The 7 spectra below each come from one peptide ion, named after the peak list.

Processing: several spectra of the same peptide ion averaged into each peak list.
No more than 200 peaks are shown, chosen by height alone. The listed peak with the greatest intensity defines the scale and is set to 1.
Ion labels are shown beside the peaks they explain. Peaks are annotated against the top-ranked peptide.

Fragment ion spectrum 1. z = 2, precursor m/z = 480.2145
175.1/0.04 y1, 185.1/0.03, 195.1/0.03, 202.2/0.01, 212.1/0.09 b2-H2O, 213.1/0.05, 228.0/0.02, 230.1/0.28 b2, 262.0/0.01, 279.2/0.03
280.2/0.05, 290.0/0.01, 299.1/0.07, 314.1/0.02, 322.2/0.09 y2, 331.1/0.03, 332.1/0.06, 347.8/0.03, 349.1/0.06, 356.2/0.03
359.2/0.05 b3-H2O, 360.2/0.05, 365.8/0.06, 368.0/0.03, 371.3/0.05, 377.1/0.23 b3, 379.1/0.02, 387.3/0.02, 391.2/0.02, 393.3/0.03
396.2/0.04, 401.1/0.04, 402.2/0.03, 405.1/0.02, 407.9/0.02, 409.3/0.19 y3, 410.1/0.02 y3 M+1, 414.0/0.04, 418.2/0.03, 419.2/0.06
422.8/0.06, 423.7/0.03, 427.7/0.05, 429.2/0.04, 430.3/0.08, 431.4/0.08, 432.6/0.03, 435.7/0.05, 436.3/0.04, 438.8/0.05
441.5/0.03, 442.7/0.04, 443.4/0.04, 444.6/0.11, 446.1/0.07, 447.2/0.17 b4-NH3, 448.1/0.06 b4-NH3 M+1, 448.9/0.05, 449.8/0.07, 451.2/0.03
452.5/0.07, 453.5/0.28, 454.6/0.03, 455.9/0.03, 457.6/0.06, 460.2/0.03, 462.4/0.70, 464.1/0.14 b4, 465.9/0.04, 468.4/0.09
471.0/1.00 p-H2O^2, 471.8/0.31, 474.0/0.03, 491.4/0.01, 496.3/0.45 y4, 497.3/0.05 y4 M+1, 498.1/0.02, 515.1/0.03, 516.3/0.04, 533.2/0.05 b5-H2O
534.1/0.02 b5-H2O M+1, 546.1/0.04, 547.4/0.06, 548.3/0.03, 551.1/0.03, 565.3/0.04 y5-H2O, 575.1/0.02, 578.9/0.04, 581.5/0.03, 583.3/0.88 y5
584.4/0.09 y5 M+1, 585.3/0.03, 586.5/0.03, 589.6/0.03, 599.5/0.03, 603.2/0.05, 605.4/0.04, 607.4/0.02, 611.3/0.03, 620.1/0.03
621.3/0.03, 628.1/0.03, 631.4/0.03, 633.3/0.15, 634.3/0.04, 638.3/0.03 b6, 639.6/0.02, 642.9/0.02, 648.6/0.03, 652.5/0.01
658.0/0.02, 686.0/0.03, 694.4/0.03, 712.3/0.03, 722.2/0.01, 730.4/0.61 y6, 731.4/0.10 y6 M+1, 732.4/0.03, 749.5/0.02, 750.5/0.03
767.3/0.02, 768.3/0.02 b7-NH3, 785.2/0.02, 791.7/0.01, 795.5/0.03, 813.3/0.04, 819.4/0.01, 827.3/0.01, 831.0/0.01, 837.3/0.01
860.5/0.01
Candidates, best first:
  DNFSSSFR: 0.99
Molecular formula: C41H58N12O15
Calculated mass: 958.4145 Da
Matched intensity: 48%

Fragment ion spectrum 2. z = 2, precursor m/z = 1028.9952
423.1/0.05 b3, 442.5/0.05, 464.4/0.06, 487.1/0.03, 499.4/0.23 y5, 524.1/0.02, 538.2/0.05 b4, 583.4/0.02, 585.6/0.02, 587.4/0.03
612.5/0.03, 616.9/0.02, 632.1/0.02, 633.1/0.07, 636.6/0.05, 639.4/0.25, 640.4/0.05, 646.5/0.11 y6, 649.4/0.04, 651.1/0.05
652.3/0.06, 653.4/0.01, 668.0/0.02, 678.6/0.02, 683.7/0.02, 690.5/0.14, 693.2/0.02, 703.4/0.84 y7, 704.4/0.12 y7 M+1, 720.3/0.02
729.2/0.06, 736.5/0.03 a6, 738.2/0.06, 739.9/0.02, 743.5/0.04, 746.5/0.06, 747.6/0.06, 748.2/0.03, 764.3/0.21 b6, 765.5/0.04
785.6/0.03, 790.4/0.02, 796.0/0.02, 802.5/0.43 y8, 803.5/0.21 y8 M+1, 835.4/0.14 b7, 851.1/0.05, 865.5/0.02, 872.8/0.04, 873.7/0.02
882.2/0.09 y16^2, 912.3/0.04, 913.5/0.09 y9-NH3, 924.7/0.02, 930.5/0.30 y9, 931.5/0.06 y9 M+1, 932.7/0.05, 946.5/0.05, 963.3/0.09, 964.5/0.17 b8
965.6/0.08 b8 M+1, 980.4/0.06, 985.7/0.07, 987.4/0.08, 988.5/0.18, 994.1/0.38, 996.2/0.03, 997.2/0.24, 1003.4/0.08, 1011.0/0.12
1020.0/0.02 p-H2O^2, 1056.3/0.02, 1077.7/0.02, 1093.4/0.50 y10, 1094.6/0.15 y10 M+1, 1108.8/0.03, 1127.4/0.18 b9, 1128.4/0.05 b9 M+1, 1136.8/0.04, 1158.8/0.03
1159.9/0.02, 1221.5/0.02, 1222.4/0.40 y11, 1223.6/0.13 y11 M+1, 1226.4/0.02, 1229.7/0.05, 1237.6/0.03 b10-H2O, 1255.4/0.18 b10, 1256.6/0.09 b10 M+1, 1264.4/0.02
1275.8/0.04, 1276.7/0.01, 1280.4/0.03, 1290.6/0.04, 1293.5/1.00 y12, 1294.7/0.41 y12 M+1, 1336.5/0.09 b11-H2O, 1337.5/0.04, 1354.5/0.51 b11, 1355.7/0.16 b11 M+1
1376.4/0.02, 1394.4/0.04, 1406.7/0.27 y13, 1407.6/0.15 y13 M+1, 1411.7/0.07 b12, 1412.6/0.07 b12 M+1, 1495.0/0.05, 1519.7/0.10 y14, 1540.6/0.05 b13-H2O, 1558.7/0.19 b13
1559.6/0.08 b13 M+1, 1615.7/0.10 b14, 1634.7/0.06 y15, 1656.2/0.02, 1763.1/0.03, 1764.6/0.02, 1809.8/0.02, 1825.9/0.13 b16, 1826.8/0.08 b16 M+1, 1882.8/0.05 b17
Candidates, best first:
  FM(ox)QDLIAEYQVGM(ox)GPLGR: 0.99
Molecular formula: C90H141N23O28S2
Calculated mass: 2055.9758 Da
Matched intensity: 69%

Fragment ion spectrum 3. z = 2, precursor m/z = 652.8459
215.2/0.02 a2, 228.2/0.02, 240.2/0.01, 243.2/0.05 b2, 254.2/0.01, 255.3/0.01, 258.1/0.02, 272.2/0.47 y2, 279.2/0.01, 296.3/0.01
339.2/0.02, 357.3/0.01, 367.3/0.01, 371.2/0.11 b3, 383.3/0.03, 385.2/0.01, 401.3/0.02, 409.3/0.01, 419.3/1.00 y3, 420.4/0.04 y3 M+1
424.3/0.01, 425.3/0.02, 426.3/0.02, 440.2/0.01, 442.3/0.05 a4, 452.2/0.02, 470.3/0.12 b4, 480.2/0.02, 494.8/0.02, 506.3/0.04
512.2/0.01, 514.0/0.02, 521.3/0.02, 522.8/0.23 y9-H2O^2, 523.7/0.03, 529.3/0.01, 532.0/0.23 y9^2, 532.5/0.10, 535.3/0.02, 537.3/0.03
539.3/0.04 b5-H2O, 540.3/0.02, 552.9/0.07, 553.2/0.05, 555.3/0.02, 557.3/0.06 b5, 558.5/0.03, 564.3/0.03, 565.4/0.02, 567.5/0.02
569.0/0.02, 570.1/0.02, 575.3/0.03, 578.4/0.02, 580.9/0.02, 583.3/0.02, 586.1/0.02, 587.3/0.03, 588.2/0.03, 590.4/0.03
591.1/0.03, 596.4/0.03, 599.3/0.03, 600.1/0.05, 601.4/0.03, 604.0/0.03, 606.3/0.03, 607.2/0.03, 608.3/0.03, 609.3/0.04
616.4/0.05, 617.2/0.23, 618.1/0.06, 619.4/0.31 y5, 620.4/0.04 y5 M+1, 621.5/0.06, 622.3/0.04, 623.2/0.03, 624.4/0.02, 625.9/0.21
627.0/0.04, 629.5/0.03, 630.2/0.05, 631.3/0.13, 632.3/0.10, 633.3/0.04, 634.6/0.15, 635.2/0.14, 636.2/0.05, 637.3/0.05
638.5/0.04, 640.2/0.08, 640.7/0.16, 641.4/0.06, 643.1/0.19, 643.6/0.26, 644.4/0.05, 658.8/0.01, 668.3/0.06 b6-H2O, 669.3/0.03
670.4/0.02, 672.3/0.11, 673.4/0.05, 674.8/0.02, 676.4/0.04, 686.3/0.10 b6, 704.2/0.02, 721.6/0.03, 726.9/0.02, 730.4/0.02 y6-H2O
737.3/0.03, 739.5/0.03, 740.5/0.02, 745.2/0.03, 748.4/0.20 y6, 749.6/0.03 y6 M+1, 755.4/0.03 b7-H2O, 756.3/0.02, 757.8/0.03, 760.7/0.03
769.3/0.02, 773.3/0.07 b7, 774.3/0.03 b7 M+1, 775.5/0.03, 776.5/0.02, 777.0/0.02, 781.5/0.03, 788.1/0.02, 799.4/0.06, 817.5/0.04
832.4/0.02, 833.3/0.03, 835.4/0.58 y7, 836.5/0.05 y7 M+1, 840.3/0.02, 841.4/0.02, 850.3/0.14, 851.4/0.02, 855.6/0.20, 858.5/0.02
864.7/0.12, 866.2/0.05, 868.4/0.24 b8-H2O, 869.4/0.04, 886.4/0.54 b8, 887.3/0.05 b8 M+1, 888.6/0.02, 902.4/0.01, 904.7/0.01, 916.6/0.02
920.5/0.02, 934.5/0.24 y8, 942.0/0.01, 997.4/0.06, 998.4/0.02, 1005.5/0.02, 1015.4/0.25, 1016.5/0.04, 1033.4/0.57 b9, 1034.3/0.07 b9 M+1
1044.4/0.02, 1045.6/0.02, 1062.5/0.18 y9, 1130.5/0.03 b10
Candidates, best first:
  IEQVSESLFPR: 0.99
Molecular formula: C58H93N15O19
Calculated mass: 1303.6772 Da
Matched intensity: 51%

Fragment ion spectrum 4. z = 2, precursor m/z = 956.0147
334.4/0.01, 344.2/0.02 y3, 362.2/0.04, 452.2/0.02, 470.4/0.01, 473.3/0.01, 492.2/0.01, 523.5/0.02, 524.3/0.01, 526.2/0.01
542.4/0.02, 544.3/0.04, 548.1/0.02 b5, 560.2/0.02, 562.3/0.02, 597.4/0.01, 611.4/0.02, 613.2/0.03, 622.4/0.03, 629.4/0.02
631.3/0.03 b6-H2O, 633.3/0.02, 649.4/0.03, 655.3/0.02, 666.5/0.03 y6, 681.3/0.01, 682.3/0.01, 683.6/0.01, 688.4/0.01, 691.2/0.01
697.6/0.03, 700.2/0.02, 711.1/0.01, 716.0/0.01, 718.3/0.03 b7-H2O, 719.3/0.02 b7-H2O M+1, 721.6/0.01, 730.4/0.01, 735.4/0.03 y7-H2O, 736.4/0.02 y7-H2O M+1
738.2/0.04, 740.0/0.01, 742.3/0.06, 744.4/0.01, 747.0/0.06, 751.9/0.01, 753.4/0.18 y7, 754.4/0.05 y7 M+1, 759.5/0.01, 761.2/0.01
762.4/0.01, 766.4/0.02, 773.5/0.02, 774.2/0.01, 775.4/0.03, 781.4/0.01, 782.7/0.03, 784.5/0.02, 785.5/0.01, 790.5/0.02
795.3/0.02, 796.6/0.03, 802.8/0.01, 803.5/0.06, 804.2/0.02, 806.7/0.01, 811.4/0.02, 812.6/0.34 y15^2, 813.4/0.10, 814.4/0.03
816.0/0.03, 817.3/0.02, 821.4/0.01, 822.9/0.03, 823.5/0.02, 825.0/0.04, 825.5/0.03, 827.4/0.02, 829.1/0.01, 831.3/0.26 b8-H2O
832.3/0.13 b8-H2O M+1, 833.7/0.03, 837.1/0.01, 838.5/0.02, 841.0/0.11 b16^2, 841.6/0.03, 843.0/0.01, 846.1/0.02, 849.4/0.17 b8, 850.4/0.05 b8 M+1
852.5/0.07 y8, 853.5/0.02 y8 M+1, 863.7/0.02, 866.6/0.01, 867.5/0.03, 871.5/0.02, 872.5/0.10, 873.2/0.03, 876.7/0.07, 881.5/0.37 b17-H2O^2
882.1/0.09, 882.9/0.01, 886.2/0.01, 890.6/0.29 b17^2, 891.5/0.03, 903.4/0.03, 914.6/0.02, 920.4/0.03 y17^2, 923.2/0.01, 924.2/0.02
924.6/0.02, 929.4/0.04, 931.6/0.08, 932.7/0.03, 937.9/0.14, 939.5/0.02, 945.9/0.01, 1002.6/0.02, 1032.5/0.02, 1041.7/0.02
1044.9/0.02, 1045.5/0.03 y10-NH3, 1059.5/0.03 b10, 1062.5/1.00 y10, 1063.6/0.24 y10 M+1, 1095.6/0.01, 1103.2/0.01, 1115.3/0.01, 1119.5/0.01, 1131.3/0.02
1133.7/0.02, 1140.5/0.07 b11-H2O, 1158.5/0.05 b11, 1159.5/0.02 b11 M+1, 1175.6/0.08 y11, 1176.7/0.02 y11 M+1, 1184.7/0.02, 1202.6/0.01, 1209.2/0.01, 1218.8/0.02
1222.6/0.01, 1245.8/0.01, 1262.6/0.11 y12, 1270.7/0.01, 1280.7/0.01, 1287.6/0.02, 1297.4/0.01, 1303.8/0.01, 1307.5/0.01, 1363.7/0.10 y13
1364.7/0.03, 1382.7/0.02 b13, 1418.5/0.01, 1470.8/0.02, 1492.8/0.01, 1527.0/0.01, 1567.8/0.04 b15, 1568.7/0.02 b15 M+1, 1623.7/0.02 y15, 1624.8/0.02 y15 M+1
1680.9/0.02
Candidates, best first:
  ASEPYTSIPLVSHGQLVI: 0.99
Molecular formula: C87H139N21O27
Calculated mass: 1910.0149 Da
Matched intensity: 59%

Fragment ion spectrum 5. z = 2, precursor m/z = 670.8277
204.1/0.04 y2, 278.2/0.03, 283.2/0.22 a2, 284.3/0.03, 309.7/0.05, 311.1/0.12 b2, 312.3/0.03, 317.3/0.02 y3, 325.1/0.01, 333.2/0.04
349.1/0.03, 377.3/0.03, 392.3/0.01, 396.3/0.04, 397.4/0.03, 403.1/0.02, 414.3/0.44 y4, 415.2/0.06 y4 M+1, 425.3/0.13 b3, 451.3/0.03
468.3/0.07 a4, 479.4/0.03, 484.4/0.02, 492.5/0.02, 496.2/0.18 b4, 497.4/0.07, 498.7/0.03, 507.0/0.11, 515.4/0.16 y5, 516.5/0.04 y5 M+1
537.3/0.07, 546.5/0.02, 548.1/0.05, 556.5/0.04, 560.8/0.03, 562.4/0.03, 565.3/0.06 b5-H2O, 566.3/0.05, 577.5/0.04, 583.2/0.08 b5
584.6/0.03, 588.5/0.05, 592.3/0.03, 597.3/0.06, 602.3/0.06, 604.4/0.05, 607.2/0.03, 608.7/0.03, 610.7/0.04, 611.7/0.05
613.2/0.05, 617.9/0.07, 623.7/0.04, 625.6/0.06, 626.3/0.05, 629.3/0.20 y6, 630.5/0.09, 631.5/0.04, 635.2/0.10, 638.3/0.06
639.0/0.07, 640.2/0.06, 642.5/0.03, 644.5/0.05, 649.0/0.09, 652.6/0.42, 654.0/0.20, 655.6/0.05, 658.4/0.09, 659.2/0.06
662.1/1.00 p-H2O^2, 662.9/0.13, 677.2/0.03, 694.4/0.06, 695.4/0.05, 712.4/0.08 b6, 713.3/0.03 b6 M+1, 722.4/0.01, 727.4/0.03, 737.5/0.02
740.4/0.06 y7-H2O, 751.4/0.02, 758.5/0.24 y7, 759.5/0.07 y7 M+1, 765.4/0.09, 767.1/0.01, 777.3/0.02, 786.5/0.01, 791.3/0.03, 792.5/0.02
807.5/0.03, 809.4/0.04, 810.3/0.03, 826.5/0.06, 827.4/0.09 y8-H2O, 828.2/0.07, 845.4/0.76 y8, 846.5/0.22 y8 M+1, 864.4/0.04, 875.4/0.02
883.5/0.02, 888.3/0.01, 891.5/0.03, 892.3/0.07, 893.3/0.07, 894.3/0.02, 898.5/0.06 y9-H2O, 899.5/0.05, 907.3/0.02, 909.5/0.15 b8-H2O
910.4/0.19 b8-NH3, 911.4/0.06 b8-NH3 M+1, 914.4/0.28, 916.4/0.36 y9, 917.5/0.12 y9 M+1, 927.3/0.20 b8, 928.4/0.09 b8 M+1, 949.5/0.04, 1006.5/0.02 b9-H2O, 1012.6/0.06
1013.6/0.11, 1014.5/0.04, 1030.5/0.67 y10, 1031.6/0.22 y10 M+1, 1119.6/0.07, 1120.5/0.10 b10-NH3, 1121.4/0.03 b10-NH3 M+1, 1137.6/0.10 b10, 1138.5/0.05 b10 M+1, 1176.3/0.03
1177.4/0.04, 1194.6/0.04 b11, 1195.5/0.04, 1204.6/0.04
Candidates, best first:
  FYNASENTPLGK: 0.99
Molecular formula: C60H89N15O20
Calculated mass: 1339.6408 Da
Matched intensity: 58%

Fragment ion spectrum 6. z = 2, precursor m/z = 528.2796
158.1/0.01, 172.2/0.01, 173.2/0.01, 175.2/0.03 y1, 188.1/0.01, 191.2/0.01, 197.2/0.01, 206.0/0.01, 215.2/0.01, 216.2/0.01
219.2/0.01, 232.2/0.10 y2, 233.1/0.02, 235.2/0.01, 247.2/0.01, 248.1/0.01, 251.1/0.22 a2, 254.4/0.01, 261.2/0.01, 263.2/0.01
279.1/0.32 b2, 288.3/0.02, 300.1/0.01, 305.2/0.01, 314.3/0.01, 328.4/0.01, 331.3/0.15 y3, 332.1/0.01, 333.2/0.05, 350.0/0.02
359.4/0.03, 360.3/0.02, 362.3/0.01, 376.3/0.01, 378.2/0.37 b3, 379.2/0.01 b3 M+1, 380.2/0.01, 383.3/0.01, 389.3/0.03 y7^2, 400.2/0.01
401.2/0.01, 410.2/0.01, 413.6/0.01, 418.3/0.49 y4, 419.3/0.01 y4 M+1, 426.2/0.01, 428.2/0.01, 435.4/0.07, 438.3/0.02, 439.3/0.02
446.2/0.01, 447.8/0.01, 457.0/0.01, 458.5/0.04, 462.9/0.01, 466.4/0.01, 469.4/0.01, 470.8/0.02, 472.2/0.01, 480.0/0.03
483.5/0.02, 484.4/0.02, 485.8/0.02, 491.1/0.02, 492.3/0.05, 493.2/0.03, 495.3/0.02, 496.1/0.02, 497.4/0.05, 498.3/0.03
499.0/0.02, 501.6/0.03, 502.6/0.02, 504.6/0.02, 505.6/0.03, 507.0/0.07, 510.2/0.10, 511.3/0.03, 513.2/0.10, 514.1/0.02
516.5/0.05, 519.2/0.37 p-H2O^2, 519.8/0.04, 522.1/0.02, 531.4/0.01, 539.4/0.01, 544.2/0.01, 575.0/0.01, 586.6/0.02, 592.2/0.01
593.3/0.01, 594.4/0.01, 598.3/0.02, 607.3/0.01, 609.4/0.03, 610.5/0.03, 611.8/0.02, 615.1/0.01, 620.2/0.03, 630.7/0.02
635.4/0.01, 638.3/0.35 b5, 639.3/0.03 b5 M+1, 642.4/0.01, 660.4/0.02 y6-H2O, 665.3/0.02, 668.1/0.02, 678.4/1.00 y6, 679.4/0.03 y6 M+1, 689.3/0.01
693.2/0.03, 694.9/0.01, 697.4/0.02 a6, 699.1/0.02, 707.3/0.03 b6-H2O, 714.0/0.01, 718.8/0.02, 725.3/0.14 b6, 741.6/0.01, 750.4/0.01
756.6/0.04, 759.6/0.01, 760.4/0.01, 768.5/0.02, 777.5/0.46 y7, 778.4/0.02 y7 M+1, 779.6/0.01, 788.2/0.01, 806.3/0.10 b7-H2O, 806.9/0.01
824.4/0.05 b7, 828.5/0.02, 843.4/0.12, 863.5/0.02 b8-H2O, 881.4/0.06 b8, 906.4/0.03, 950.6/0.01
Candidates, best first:
  DYVFLSVGR: 0.99
Molecular formula: C49H74N12O14
Calculated mass: 1054.5447 Da
Matched intensity: 66%

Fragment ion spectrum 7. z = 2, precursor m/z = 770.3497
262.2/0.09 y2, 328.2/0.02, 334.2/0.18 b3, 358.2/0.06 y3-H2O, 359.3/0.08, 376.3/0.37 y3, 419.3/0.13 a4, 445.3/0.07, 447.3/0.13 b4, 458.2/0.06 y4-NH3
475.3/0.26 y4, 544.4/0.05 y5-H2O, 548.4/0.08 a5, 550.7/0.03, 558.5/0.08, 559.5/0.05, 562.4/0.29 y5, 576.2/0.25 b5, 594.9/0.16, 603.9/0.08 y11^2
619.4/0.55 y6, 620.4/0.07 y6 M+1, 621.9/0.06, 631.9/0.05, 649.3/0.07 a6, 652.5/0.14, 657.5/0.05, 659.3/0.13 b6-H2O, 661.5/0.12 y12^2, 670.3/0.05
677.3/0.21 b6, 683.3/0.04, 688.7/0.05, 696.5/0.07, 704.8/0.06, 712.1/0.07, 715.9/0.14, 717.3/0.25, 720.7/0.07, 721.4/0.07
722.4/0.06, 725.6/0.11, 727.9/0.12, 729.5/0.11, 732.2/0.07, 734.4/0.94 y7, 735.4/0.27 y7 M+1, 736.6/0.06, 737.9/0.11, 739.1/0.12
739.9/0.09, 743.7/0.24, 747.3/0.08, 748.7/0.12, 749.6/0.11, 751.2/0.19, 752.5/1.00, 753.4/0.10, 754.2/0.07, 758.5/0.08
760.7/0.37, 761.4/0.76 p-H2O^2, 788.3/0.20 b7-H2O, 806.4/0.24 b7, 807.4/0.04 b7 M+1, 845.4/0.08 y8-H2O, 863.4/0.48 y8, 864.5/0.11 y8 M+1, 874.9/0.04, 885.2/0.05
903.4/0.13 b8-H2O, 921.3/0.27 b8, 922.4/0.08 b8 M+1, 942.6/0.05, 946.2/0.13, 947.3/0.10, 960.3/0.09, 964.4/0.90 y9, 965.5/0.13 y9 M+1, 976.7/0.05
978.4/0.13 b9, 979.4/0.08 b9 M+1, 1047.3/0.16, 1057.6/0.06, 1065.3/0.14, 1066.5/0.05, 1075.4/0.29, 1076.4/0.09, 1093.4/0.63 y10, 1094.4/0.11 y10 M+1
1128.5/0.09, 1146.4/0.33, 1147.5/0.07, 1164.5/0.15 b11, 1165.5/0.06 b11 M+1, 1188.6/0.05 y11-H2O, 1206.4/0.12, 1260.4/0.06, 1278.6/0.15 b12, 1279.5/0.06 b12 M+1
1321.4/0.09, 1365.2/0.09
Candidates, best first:
  AFDIETEDGSVNSR: 0.99
Molecular formula: C63H98N18O27
Calculated mass: 1538.6849 Da
Matched intensity: 57%

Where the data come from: The sample is from Schizosaccharomyces pombe. The data were collected using CID fragmentation. MS2 resolution: low (0.5 m/z tolerance).